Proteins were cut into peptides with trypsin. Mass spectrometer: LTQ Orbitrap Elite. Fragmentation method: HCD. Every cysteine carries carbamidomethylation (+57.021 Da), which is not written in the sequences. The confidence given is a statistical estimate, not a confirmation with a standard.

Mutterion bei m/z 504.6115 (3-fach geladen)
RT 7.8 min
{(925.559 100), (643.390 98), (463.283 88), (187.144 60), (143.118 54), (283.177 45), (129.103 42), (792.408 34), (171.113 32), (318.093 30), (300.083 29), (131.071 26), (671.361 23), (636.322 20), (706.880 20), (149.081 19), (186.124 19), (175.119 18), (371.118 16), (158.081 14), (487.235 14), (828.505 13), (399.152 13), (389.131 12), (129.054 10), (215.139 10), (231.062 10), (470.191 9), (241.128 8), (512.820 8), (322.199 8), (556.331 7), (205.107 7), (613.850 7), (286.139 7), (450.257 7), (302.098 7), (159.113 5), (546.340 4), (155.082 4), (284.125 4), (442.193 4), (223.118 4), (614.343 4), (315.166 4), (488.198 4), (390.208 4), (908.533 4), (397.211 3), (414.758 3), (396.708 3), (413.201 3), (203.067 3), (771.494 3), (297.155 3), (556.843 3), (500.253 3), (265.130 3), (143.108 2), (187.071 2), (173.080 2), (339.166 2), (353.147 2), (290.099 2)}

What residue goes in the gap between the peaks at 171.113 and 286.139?
The peaks are 115.026 apart, matching aspartate (D) with residue mass 115.027.

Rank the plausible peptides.
VADDSVPGKPGSVKR (very strong)

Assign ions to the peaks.
a2 = 143.118 | PG internal = 155.082 | b2 = 171.113 | y1 = 175.119 | GK internal = 186.124 | AD internal = 187.071 | DS internal = 203.067 | DD internal = 231.062 | PGK internal = 283.177 | b3 = 286.139 | DDS-H2O internal = 300.083 | ADD internal = 302.098 | DDS internal = 318.093 | y6 2+ = 322.199 | ADDS internal = 389.131 | y8 2+ = 414.758 | y9 2+ = 463.283 | b5-H2O = 470.191 | b5 = 488.198 | y10 2+ = 512.820 | y5 = 546.340 | y11 2+ = 556.331 | y12 2+ = 613.850 | y6 = 643.390 | y13 2+ = 671.361 | y14 2+ = 706.880 | y7 = 771.494 | y8 = 828.505 | y9-NH3 = 908.533 | y9 = 925.559